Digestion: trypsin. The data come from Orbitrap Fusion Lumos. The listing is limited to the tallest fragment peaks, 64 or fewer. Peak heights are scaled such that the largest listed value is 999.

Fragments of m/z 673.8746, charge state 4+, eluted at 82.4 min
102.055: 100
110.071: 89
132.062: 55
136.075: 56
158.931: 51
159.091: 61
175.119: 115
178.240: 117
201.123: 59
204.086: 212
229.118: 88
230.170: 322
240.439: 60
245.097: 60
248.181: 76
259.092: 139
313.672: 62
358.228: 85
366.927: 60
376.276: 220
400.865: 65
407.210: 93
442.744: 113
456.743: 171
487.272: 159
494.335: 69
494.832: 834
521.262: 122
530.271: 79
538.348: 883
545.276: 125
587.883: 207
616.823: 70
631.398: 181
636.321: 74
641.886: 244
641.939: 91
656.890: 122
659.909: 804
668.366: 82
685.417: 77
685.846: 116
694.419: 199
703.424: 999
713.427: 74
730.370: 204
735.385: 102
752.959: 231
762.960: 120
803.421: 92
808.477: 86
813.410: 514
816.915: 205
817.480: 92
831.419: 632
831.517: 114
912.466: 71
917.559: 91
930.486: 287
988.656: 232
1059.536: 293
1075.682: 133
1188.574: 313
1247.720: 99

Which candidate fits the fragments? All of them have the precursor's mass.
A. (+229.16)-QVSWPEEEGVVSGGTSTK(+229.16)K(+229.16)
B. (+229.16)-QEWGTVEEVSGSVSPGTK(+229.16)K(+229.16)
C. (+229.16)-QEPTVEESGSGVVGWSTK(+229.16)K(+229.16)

Select B ((+229.16)-QEWGTVEEVSGSVSPGTK(+229.16)K(+229.16)). Match counts for b and y ions: 2 for A, 18 for B and 3 for C.

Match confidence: very high
What each peak is: y10++ = 703.424, y6++ = 538.348, y5++ = 494.832, y9++ = 659.909, b5 = 831.419, b5-H2O = 813.410, tag ion = 230.170, b8 = 1188.574, b7 = 1059.536, b6 = 930.486, y5 = 988.656, y11++ = 752.959, y1 = 376.276, y7++ = 587.883, b4 = 730.370, y10-H2O++ = 694.419, y8++ = 631.398, b2 = 487.272, internal EE = 259.092, y6 = 1075.682, imm E = 102.055, a5 = 803.421, y12++ = 817.480, internal VE = 229.118, y12-H2O++ = 808.477, b1 = 358.228, imm W = 159.091, internal TV = 201.123